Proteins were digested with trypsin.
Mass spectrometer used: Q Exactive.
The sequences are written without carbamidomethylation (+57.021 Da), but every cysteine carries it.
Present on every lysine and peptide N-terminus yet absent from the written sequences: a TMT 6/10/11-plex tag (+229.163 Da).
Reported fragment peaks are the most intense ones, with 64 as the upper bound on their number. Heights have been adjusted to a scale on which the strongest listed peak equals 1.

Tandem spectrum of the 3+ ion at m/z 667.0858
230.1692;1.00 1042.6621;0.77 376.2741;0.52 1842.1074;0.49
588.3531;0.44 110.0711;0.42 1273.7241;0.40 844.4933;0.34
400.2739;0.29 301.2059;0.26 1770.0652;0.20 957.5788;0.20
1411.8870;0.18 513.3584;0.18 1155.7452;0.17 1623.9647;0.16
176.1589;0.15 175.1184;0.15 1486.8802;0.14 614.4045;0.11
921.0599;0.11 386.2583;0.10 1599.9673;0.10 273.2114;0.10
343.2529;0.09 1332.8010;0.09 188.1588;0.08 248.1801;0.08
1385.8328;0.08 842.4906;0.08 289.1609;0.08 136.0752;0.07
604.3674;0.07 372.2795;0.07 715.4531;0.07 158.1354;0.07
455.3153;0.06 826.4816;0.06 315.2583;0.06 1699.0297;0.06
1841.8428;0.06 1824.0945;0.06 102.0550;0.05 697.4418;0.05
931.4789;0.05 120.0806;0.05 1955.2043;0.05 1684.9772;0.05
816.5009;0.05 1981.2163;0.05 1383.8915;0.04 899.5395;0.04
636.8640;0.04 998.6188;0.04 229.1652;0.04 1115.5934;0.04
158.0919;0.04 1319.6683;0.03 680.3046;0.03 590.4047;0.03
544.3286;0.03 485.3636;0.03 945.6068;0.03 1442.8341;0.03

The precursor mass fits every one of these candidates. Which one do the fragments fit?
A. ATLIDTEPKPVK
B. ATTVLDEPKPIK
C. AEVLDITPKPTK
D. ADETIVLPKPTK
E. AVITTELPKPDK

Which one? E, AVITTELPKPDK.

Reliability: 99%
Fragment ions: 376.27: y1; 588.35: y3; 945.61: y4; 1042.66: y5; 1155.75: y6; 1385.83: y8; 1486.88: y9; 1599.97: y10; 1699.03: y11; 301.21: b1; 400.27: b2; 513.36: b3; 614.40: b4; 715.45: b5; 844.49: b6; 957.58: b7; 1411.89: b9; 1623.96: b11; 697.44: b5-H2O; 826.48: b6-H2O; 273.21: a1; 372.28: a2; 485.36: a3; 816.50: a6; 1383.89: a9; 455.32: int(PK); 102.06: imm E; 230.17: cleaved tag